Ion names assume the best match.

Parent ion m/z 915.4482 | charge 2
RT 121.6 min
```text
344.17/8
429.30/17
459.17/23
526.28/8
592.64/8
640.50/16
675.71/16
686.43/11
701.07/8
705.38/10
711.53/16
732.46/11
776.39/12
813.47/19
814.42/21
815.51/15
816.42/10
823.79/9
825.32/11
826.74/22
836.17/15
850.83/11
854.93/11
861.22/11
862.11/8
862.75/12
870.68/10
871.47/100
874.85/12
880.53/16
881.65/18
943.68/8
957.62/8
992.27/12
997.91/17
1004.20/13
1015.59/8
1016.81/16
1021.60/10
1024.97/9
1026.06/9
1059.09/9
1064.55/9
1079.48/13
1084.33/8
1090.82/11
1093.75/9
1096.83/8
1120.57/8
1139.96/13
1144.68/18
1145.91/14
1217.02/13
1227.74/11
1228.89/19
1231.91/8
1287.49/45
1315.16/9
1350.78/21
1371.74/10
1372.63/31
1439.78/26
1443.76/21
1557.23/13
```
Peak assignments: y5 (459.17), y7 +NI (686.43), y12 (1227.74), b9 (1015.59), b10 +E (1144.68), b12 +NI (1371.74)
Assignment: DYLPNPSEVENIALNAA
Confidence: good
Could also be: n/a
PTMs: none
Elemental formula: C80H124N20O29
Calculated mass: 1828.8843 Da
Precursor mass error: -1.3 ppm
Intensity explained: 8%
Bond coverage: 4 of 16
Neutral mass: 1828.882 Da
Order taken from the database: D1-N5, P6-V9, N11-I12, A13-A17

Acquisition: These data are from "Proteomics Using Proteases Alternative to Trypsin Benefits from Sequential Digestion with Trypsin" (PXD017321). Species: Schizosaccharomyces pombe OY26. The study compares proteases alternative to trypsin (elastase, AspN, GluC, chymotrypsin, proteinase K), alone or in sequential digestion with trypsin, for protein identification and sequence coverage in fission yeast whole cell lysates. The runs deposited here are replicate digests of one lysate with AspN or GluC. Sample details: strain: oy26; material: whole cell lysate; extract: in-gel digest with AspN. The proteins were cleaved with Asp-N. Spectra were acquired by CID fragmentation; the instrument was LTQ Orbitrap Elite. The fragment scans are low resolution (about ±0.5 m/z).